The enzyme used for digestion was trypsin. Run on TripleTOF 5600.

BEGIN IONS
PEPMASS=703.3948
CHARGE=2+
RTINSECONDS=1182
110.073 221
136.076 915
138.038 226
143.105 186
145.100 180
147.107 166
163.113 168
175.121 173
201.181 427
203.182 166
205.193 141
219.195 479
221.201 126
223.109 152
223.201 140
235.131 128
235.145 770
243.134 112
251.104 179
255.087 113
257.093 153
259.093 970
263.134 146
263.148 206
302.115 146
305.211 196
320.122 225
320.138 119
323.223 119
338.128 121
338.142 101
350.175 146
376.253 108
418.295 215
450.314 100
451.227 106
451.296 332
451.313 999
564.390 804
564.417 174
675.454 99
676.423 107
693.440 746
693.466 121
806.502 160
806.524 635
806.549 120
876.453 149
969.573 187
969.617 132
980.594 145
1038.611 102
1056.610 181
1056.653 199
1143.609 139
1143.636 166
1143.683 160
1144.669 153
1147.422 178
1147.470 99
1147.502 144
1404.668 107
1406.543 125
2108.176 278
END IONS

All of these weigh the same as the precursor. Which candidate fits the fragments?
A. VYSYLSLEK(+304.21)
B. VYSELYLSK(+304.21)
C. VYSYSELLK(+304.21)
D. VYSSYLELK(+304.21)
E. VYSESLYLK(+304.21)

(D)

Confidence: high
Interpreted peaks: 451.313 y1, 564.390 y2, 693.440 y3, 806.524 y4, 969.573 y5, 1056.610 y6, 1143.636 y7, 263.134 b2, 350.175 b3, 676.423 y3-NH3, 1038.611 y6-H2O, 235.145 a2, 320.122 internal-YSS-H2O, 338.128 internal-YSS, 136.076 Y immonium, 305.211 cleaved tag